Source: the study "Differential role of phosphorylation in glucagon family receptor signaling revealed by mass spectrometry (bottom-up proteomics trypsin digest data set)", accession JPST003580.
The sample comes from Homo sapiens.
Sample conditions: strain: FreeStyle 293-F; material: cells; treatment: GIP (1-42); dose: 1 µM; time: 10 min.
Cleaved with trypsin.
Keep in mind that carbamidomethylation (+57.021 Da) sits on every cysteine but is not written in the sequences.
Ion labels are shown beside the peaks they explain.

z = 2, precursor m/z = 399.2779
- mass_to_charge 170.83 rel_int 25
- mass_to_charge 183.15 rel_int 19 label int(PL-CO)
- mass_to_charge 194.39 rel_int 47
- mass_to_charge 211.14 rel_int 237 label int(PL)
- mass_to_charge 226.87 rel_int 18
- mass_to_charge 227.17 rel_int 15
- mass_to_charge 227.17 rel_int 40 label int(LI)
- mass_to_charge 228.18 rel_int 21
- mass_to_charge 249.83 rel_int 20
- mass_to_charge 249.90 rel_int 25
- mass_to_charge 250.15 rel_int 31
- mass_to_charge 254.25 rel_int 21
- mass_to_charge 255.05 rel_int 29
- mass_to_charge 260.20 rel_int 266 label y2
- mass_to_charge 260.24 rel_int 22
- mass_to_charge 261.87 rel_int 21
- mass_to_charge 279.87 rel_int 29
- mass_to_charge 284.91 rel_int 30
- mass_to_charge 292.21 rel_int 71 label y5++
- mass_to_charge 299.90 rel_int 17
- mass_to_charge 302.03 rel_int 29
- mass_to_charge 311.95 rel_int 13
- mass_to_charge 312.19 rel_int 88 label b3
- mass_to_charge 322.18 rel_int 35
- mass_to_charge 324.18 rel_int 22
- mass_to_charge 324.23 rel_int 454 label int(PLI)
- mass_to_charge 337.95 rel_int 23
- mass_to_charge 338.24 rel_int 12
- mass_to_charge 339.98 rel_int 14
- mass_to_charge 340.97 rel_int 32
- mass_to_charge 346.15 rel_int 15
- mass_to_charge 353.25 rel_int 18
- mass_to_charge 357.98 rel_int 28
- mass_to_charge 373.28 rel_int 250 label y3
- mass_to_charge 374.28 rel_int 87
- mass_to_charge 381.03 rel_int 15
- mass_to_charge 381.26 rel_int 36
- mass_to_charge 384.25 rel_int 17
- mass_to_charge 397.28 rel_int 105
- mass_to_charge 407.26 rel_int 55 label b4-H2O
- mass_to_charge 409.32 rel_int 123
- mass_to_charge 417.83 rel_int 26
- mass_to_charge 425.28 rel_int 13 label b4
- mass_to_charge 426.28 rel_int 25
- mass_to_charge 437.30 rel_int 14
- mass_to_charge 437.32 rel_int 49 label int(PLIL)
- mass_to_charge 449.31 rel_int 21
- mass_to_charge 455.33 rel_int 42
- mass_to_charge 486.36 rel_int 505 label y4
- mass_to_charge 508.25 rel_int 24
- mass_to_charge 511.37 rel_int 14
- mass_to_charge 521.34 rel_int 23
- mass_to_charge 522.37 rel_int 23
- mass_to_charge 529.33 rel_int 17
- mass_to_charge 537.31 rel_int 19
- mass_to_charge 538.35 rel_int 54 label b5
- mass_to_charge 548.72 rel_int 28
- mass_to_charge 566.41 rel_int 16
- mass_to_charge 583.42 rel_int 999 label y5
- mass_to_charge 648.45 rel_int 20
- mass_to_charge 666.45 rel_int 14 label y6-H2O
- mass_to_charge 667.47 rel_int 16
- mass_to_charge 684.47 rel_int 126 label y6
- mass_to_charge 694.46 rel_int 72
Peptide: LTPLILK
Assignment confidence: likely